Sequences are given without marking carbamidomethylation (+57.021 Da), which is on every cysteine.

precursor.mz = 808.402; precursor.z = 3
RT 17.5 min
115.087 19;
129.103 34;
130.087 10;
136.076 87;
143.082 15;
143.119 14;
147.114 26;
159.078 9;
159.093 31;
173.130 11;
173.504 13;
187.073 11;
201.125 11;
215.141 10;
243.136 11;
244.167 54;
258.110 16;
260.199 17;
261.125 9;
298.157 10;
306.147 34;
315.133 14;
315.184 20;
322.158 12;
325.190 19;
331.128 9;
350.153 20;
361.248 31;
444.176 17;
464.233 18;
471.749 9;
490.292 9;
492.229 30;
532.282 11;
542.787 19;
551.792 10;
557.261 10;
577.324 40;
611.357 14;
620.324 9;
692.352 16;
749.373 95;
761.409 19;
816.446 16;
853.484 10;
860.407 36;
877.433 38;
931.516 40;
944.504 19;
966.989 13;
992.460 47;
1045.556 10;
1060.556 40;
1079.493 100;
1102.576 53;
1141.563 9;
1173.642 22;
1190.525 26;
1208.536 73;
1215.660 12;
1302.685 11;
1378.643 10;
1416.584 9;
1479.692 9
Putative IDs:
* AAYWKPVQTGIESDQGDSETLK [99%]
Chemical formula: C106H163N27O38; Share of listed intensity explained: 74%; Source protein: Dethiobiotin synthetase (BIO4, P53630); Location: 38-59; Protein's organism: Saccharomyces cerevisiae; Order taken from the database: P6-V7
Interpreted peaks: 147.11 (y1), 260.20 (y2), 361.25 (y3), 490.29 (y4), 577.32 (y5), 692.35 (y6), 749.37 (y7), 877.43 (y8), 992.46 (y9), 1079.49 (y10), 1208.54 (y11), 1378.64 (y13), 1479.69 (y14), 143.08 (b2), 306.15 (b3), 492.23 (b4), 620.32 (b5), 816.45 (b7), 944.50 (b8), 1045.56 (b9), 1102.58 (b10), 551.79 (b10^2), 1215.66 (b11), 129.10 (y1-H2O), 130.09 (y1-NH3), 860.41 (y8-NH3), 1190.53 (y11-H2O), 542.79 (b10-H2O^2), 115.09 (a2), 464.23 (a4), 159.08 (TG internal), 215.14 (TL internal), 243.14 (IE internal), 315.18 (WK internal), 322.16 (YW-CO internal), 325.19 (PVQ internal), 331.13 (SDQ internal), 350.15 (YW internal), 136.08 (Y immonium), 159.09 (W immonium)

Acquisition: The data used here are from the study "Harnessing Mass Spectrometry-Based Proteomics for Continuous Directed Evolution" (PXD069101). The sample was sourced from Saccharomyces cerevisiae. Freeze-dried yeast cells lysed in SDS buffer with heat and sonication, SP3 trypsin digestion; nanoflow C18 reversed-phase LC (26 min gradient) on Orbitrap Fusion, DDA, label-free (MaxQuant LFQ). Proteins were proteolysed with trypsin. Ion dissociation was performed by HCD.